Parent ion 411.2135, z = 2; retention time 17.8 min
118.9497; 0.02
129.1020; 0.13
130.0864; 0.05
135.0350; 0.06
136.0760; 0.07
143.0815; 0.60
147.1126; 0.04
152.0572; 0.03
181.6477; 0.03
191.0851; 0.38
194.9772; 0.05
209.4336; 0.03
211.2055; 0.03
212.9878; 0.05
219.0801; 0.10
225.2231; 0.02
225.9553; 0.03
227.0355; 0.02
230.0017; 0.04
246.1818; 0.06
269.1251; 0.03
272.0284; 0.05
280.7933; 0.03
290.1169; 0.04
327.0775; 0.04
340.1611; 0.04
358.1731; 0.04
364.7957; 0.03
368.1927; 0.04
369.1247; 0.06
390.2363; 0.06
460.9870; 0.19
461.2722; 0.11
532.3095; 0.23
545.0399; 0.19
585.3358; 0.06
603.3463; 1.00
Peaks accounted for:
147.11: y1 +K
246.18: y2 +V
390.24: y4 +GS
461.27: y5 +A
532.31: y6 +A
603.35: y7 +A
219.08: b2 +SM
290.12: b3 +A
129.10: y1-H2O
130.09: y1-NH3
585.34: y7-H2O
191.09: a2
143.08: int. AA
Proposed peptides: {"SMAAAGSVK": "secure"}
Mods: none; Molecular formula: C33H60N10O12S; Error: +1.4 ppm; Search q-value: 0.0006; Source protein: BBSome complex assembly protein BBS10 (BBS10, Q8TAM1); Position in protein: 4-12; Measured neutral mass: 820.412 Da; Order not fixed by the main ion series: S1-M2, G6-S7

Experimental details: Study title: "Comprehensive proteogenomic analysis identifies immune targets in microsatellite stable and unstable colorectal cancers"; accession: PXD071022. The sample was obtained from Homo sapiens. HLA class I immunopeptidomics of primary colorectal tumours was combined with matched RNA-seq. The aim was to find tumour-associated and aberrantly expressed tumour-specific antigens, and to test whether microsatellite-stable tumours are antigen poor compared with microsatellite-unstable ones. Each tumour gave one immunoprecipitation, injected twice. Sample details: material: primary tumor tissue (sigmoid colon); clinical group: colon adenocarcinoma; extract: HLA class I peptides (W6/32 immunoprecipitation). The peptides were measured without protease digestion. Mass spectrometer: Orbitrap Ascend.